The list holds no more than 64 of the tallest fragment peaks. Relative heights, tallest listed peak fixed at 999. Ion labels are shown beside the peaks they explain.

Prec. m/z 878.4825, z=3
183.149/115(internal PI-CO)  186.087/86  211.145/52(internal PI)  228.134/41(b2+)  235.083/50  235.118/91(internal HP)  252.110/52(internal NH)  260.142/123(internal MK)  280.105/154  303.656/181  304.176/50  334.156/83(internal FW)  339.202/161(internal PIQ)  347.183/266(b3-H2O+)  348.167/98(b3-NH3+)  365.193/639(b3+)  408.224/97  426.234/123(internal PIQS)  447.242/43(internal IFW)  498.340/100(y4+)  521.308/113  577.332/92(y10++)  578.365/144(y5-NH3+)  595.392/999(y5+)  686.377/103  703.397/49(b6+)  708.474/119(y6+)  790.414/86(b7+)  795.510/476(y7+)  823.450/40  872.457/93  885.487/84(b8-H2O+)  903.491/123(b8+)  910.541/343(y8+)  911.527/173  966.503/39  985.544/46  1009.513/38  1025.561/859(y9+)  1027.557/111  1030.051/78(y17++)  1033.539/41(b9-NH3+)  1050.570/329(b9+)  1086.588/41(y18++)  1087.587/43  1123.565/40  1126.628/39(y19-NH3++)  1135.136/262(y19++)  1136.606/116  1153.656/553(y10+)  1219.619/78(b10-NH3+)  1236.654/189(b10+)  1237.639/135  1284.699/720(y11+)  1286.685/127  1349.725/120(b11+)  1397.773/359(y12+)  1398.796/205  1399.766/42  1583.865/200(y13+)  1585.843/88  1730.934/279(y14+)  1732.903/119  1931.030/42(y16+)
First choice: INHPIQSIFWIMKDDSLPPLIR (confidence 99%)
Modifications: none | Elemental formula: C123H193N31O31S | Theoretical neutral mass: 2632.4199 Da | Cleavages seen: 17 of 21 | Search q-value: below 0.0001 | Residues the ladder does not order: I1-N2, P19-R22

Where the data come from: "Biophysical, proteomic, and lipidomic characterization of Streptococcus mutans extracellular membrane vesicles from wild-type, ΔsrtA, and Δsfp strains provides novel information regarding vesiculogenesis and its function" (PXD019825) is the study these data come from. Sample from Streptococcus mutans serotype C. The sample: material: cytoplasmic membrane; medium: Terleckyj defined medium; genotype: wild type. The enzyme used for digestion was trypsin. Mass spectrometer: Q Exactive HF.